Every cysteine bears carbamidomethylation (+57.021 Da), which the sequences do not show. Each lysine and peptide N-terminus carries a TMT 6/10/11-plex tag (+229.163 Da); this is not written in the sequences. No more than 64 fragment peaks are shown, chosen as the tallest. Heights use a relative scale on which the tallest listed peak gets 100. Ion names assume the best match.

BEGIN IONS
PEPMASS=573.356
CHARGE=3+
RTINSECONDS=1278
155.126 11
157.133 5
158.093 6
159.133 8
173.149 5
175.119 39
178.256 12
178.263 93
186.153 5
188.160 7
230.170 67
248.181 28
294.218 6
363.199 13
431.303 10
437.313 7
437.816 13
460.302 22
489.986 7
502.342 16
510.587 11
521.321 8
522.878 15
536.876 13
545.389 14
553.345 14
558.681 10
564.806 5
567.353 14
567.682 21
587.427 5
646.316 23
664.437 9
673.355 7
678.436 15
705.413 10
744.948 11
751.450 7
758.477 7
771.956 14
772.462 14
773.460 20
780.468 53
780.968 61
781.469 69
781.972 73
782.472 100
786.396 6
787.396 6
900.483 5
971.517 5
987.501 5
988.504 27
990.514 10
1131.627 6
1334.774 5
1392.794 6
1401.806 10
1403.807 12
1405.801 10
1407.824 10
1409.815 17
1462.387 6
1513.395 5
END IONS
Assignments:
230.170,tag ion
175.119,y1
646.316,y6
567.682,prec-NH3+++
678.436,b6++
567.353,prec-H2O+++
536.876,b3++
363.199,y3
158.093,y1-NH3
294.218,b1++
1131.627,y8
587.427,b1
Match: KQKPGETSR [0.90]
Calculated monoisotopic mass: 1717.0455 Da
Intensity explained: 20%
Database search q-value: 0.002
Observed mass: 1717.046 Da

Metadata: The sample was taken from Cricetulus griseus. Recorded for this sample: tmt channels: CHO-K1-IgG cells, CHL-YN-IgG cells, lung tissue (triplicates); fraction: 24. Proteins were cut into peptides with trypsin. The instrument was Orbitrap Fusion Lumos, and the fragmentation method was HCD.